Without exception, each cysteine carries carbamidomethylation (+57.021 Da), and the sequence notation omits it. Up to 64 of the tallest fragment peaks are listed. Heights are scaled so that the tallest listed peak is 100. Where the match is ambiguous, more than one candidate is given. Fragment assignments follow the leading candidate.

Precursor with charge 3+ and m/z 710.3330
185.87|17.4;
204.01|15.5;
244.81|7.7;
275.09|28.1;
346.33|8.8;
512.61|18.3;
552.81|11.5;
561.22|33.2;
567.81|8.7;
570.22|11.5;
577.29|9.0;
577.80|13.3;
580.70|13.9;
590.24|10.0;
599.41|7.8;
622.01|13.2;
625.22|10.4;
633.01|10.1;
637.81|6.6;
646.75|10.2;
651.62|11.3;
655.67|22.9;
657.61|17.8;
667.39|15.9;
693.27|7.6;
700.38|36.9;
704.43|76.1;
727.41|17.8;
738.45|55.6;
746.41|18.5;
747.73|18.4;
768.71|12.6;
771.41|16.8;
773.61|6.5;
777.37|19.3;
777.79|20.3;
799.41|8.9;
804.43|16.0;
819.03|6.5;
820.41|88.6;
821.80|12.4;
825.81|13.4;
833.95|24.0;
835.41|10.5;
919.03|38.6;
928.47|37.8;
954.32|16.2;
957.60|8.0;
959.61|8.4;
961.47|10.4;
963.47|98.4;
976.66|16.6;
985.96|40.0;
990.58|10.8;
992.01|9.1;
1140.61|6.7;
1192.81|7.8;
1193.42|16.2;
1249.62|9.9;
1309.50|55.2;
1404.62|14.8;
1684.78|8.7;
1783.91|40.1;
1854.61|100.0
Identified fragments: y2 +GK (204.01) | y3 +A (275.09) | y4 +A (346.33) | y8 (820.41) | y10 +GL (990.58) | y11^2+ +Y (577.29) | y18^2+ (985.96) | b6 (590.24) | b10^2+ (570.22) | b12 +GL (1309.50) | b12^2+ (655.67) | b14^2+ +DE (777.79) | b15 +M (1684.78) | b16 +V (1783.91) | b17 +A (1854.61) | b18^2+ +A (963.47) | b19^2+ +G (992.01) | y12-18^2+ (633.01) | b7-18 (700.38) | b10-18^2+ (561.22) | b15-18^2+ (833.95) | b17-18^2+ (919.03) | b18-18^2+ (954.32) | b12-17^2+ or b12-18^2+ (646.75) | b14-18^2+ or b14-17^2+ (768.71) | precursor-18^3+ (704.43)
Proposed sequence: GTNPGYKEEYGLDEMVAAGK 99%
Modified residues: none; Monoisotopic mass: 2127.9783 Da; Mass error: -0.5 ppm; Share of listed intensity explained: 61%; Bond coverage: 11 of 19; Protein match: Pyridoxal-phosphate dependent enzyme domain-containing protein (dnm_022990, A0A975GMX3); Organism: Desulfonema magnum; Observed mass: 2127.977 Da; Order not fixed by the main ion series: G1-T2, N3-Y6, K7-E9, G11-L12, D13-E14

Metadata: organism=Desulfonema magnum str. Montpellier. Sample conditions: material: cells; medium: benzoate; extract: whole-cell lysate, in-solution tryptic digest (shotgun). The peptides result from digestion with trypsin. The peptides were measured on Bruker Daltonics amaZon series. Fragment m/z values are accurate only to about 0.5.